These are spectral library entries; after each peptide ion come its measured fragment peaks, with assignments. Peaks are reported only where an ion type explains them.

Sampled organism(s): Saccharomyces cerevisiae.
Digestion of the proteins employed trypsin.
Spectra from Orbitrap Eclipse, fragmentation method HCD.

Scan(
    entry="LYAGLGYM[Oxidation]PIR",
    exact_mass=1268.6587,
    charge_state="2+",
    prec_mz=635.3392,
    peakList=[(249.161, 100.0, "a2"), (136.076, 92.0, "imm. Y"), (929.522, 88.7, "y9-CH4SO"), (993.520, 63.7, "y9"), (752.377, 60.5, "y6"), (688.379, 53.6, "y6-CH4SO"), (858.484, 40.3, "y8-CH4SO"), (922.482, 36.7, "y8"), (277.156, 35.3, "b2"), (515.265, 33.7, "y4-NH3"), (175.120, 33.0, "y1"), (385.257, 19.1, "y3"), (292.130, 13.8, "internal-YAG"), (865.460, 13.1, "y7"), (1092.586, 11.5, "y10-CH4SO"), (801.465, 10.4, "y7-CH4SO"), (405.215, 10.1, "b4"), (242.151, 10.0, "internal-AGL"), (695.356, 8.4, "y5"), (377.219, 8.1, "a4")]
)
Assignment confidence: near certain

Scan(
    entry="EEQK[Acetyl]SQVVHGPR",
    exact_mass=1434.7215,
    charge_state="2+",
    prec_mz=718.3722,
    peakList=[(879.481, 100.0, "y8"), (466.253, 51.6, "y4"), (565.321, 46.7, "y5"), (329.194, 43.3, "y3"), (175.120, 36.1, "y1"), (241.083, 31.4, "b2-H2O"), (709.361, 30.7, "p-H2O 2+"), (1049.586, 29.9, "y9"), (792.454, 27.9, "y7"), (126.092, 25.6, "imm. K(ac)-NH3"), (539.246, 21.6, "b4-H2O"), (369.140, 20.7, "b3-H2O"), (557.259, 19.5, "b4"), (272.173, 17.4, "y2")]
)
Assignment confidence: near certain

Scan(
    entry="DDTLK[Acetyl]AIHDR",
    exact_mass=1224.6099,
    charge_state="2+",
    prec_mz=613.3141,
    peakList=[(611.327, 100.0, "y5"), (781.433, 98.8, "y6"), (126.092, 67.1, "imm. K(ac)-NH3"), (427.206, 45.2, "y3"), (175.119, 42.3, "y1"), (332.110, 41.2, "b3"), (540.290, 35.6, "y4"), (314.099, 32.7, "b3-H2O"), (894.514, 22.2, "y7"), (391.220, 20.9, "y6 2+"), (231.062, 19.4, "b2"), (447.762, 18.9, "y7 2+"), (290.147, 15.5, "y2"), (995.563, 14.5, "y8"), (498.285, 13.3, "y8 2+"), (604.306, 10.1, "p-H2O 2+"), (284.198, 8.9, "internal-LK[Acetyl]"), (143.118, 8.5, "imm. K(ac)"), (304.114, 8.0, "a3"), (445.195, 7.7, "b4"), (686.334, 7.7, "b6"), (668.323, 7.0, "b6-H2O"), (427.184, 6.9, "b4-H2O"), (203.066, 6.5, "a2"), (615.303, 5.6, "b5"), (492.293, 5.1, "internal-K[Acetyl]AIH"), (764.403, 5.1, "y6-NH3"), (597.289, 4.7, "b5-H2O"), (410.179, 4.4, "y3-NH3")]
)
Assignment confidence: near certain

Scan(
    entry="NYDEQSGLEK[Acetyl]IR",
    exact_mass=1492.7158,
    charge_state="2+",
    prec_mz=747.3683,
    peakList=[(136.076, 100.0, "imm. Y"), (278.114, 86.8, "b2"), (250.119, 42.9, "a2"), (1216.621, 39.6, "y10"), (365.146, 37.2, "a3"), (175.119, 35.6, "y1"), (844.491, 33.3, "y7"), (261.088, 28.8, "b2-NH3"), (757.460, 17.6, "y6"), (972.549, 15.2, "y8"), (1101.594, 14.8, "y9"), (587.352, 10.5, "y4"), (288.204, 10.4, "y2"), (273.120, 8.6, "internal-QSG"), (143.118, 7.8, "imm. K(ac)"), (393.141, 7.2, "b3"), (458.310, 6.7, "y3")]
)
Assignment confidence: near certain